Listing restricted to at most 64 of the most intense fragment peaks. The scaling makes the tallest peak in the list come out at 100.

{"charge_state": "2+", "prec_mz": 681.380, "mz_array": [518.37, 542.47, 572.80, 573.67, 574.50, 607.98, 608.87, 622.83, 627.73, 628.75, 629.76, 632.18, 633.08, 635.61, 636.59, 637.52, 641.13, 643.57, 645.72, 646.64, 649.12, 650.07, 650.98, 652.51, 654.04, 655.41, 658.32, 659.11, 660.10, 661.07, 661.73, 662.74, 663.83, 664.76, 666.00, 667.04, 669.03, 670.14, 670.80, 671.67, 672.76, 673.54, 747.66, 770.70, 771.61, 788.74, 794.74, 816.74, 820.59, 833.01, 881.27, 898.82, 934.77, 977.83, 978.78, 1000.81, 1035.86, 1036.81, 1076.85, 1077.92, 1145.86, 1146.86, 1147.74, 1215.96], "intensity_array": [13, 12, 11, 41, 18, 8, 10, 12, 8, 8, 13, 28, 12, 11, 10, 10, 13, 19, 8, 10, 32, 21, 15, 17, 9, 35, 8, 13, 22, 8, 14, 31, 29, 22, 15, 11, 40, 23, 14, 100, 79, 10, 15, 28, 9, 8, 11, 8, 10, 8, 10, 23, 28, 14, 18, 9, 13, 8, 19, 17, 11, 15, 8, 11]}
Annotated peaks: y(5) (542.47); y(11)++ (632.18); y(6) (671.67); y(7) (770.70); y(7) isotope (771.61); b(7) (820.59); y(8) (898.82); b(8) (934.77); y(9) (1035.86); y(9) isotope (1036.81); b(11) (1215.96)
Matches: {"VVQHQVENPIAK": "very strong"}
PTMs: none
Monoisotopic mass: 1360.7463 Da
Bond coverage: 8 of 11
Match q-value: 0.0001

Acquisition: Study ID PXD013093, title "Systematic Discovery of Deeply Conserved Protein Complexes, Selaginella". Sample organism: Selaginella moellendorffii. Recorded for this sample: run type: fraction series; material: green tissue; extract: native protein extract, size exclusion chromatography; fraction: SEC fraction 20. Proteins were proteolysed with trypsin. Spectra were acquired on Orbitrap Fusion Lumos. Fragments were measured at unit resolution, so match them within 0.5 m/z.